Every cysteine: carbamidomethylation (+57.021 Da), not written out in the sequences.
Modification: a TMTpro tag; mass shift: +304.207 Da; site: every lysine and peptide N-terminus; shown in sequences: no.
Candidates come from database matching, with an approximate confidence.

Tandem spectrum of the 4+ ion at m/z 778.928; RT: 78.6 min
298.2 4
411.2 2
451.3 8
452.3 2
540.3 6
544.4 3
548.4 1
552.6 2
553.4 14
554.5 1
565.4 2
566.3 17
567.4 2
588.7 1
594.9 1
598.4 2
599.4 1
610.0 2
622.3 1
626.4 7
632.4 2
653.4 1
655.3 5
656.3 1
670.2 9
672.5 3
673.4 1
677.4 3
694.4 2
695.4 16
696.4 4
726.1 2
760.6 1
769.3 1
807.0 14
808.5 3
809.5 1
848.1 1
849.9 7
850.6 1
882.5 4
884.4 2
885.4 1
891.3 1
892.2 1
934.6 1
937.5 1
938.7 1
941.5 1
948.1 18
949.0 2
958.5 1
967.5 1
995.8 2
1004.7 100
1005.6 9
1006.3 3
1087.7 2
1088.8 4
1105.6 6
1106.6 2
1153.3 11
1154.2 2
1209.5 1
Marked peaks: 451.3 = y1, 452.3 = y1 iso1, 553.4 = y7 2+, 566.3 = y2, 567.4 = y2 iso1, 677.4 = y3-H2O, 695.4 = y3, 696.4 = y3 iso1, 808.5 = y4, 809.5 = y4 iso1, 948.1 = b11 2+, 1004.7 = b12 2+, 1088.8 = b14 2+, 1105.6 = y7, 1106.6 = y7 iso1, 1153.3 = b15 2+
Suggested sequence: SKPWLEDDDSLLPAEIEDK
Posterior probability: 0.99
Close rivals: none in contention
Mods: only the fixed ones
Calculated mass: 3111.6797 Da
Intensity explained: 62%
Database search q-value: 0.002
Source protein: Interphotoreceptor matrix proteoglycan 2 (IMPG2, Q9BZV3)
Position in protein: 629-647
Protein's organism: Homo sapiens
Order not fixed by the main ion series: S1-L11, P13-A14

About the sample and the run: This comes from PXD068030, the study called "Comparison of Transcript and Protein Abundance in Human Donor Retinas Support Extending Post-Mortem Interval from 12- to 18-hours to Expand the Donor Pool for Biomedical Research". This one is from Homo sapiens. The sample: material: retina (macular punch inferior to fovea); mixed in multiplex: post-mortem interval 12 h and 18 h, 7 donors; fraction: high pH fraction 27% acetonitrile. Digestion: trypsin. Which instrument and fragmentation? Orbitrap Eclipse and CID. Fragment tolerance: 0.5 m/z.